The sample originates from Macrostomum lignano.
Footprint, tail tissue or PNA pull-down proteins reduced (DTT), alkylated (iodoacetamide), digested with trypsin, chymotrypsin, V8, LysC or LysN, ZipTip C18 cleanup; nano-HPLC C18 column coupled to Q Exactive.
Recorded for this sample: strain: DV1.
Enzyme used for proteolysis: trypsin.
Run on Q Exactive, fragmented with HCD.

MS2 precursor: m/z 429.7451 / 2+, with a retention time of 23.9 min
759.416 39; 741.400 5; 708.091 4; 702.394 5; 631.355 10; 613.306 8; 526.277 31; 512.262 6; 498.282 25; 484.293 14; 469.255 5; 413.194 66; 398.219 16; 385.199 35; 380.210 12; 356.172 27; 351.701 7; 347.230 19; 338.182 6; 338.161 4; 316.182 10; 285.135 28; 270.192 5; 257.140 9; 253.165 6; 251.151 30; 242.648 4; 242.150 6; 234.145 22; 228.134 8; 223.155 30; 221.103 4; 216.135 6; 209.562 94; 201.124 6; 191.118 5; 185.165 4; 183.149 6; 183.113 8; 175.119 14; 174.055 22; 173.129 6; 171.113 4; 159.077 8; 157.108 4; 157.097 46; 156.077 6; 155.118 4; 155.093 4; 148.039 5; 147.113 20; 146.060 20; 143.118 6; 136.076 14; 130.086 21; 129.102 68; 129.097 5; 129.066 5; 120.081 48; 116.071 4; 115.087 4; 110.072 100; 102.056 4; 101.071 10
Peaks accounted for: y_1 147.11, y_2 234.15, y_3 347.23, y_4 484.29, y_4^2 242.65, y_5 631.36, y_5^2 316.18, y_6 702.39, y_6^2 351.70, y_7 759.42, y_7^2 380.21, b_2 157.10, b_3 228.13, b_5 512.26, y_1-17 130.09, y_2-18 216.14, y_7-18 741.40, a_2 129.10, internal-GA-28 101.07, internal-GA 129.07, internal-IS-28 173.13, internal-IS-18 183.11, internal-IS 201.12, internal-HI-28 223.16, internal-HI 251.15, internal-FH-28 257.14, internal-FH 285.14, internal-HIS 338.18, internal-AFH 356.17, internal-FHI 398.22, internal-GAFH 413.19, internal-AFHI 469.26, Imm-H 110.07, Imm-F 120.08
Candidate sequences:
* VGAFHISK (confidence 99%)
Explained intensity: 66% | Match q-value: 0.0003 | Observed mass: 857.476 Da | Residues the ladder does not order: none